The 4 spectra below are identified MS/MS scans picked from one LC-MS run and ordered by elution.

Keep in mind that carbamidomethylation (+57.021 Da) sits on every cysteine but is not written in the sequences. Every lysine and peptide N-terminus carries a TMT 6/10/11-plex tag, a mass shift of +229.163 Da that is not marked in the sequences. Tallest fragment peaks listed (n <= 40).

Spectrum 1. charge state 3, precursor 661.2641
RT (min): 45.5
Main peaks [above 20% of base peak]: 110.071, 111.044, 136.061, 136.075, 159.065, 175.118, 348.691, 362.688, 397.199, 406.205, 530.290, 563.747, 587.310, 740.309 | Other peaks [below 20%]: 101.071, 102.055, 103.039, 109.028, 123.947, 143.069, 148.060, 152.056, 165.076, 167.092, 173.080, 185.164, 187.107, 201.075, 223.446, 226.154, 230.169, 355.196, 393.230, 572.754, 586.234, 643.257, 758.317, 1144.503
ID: YHGHSMSDPGVS[+79.9663]Y[+79.9663]R
Confidence: 0.98
Elemental formula: C76[13C]4H119N22[15N]O30P2S; Calculated monoisotopic mass: 1980.7794 Da; Order taken from the database: M6-D8, P9-Y13
Fragment assignments: 740.309 y6-H3PO4 | 397.199 b5-H2O++ | 110.071 immonium H | 406.205 b5++ | 587.310 b3 | 136.075 immonium Y | 530.290 b2 | 563.747 b8-H2O++ | 362.688 b4++ | 175.118 y1 | 643.257 y5-H3PO4 | 230.169 whole tag | 572.754 b8++ | 586.234 y4-H3PO4 | 393.230 b1 | 1144.503 b8

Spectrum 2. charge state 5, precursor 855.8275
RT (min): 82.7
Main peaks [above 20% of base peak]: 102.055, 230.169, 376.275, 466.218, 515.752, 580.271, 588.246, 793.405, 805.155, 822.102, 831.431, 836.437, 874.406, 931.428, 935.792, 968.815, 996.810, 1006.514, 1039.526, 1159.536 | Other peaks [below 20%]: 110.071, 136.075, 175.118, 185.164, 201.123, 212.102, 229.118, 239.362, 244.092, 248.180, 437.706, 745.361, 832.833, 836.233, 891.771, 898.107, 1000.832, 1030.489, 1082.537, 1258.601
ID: NETGGGEGVEVLVNEPYEKDDGEKGQY[+79.9663]THK
Confidence: 0.85
Close rivals: something else, probability 0.15
Elemental formula: C171[13C]16H293N42[15N]4O65P; Calculated monoisotopic mass: 4274.1192 Da; Order taken from the database: N1-G6, N14-D21, G22-H29
Fragment assignments: 931.428 b8 | 836.437 p-H3PO4^5 iso1 | 230.169 whole tag | 1159.536 b10 | 935.792 y17+++ | 968.815 y18+++ | 1006.514 y19+++ | 874.406 b7 | 376.275 y1 | 793.405 y9++ | 1039.526 y20+++ | 102.055 immonium E | 244.092 int NE | 745.361 b6 | 836.233 p-H3PO4^5 | 201.123 int VE-CO | 136.075 immonium Y | 1258.601 b11 | 1030.489 b9 | 1082.537 y21+++ | 229.118 int VE | 110.071 immonium H

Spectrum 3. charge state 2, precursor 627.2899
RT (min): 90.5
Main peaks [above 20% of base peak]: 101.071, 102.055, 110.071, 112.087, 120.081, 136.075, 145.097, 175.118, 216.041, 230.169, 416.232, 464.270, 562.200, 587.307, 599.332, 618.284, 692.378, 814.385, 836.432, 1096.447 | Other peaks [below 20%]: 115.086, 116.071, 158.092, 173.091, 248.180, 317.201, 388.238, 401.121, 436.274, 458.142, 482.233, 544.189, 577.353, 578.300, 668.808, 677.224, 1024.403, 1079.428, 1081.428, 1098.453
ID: SFLDSGY[+79.9663]R
Confidence: 0.99
Elemental formula: C50[13C]4H82N12[15N]O19P; Calculated monoisotopic mass: 1252.5692 Da; Order taken from the database: S5-G6
Fragment assignments: 562.200 y4 | 692.378 b4 | 230.169 whole tag | 175.118 y1 | 216.041 immonium Y(ph) | 120.081 immonium F | 464.270 b2 | 136.075 immonium Y | 836.432 b6 | 618.284 p-H2O++ | 112.087 immonium R-NH3 | 317.201 b1 | 158.092 y1-NH3 | 577.353 b3 | 401.121 y2-NH3 | 544.189 y4-H2O | 436.274 a2 | 677.224 y5 | 578.300 p-H3PO4++ | 458.142 y3-NH3

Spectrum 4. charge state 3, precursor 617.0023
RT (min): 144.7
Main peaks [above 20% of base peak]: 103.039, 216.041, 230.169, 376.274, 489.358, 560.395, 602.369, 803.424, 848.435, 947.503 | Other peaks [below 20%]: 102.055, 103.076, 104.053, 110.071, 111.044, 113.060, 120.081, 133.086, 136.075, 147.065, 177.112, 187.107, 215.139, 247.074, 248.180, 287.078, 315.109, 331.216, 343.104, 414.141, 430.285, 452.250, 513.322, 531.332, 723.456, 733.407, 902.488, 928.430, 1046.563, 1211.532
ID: TVTAMDVVY[+79.9663]ALK
Confidence: 0.99
Elemental formula: C75[13C]8H140N15[15N]2O25PS; Calculated monoisotopic mass: 1847.9874 Da; Order taken from the database: none
Fragment assignments: 848.435 b6 | 376.274 y1 | 560.395 y3 | 602.369 b4 | 489.358 y2 | 803.424 y4 | 216.041 immonium Y(ph) | 230.169 whole tag | 947.503 b7 | 104.053 immonium M | 531.332 b3 | 343.104 int VY[+79.9663] | 136.075 immonium Y | 430.285 b2 | 315.109 int VY[+79.9663]-CO | 733.407 b5 | 247.074 int MD | 331.216 b1 | 414.141 int VY[+79.9663]A | 513.322 b3-H2O | 902.488 y5 | 1046.563 b8

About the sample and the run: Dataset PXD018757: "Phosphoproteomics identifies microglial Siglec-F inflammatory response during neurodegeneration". Species of origin: Mus musculus. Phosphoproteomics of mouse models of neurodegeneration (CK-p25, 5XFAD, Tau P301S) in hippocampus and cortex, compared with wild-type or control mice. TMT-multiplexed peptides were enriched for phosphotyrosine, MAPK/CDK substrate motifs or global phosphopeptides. Conditions of this sample: method: TMT labelled, phosphopeptide enrichment, LC-MS/MS; extract: phosphotyrosine enrichment. The proteins were cleaved with trypsin. The experiment used HCD for fragmentation.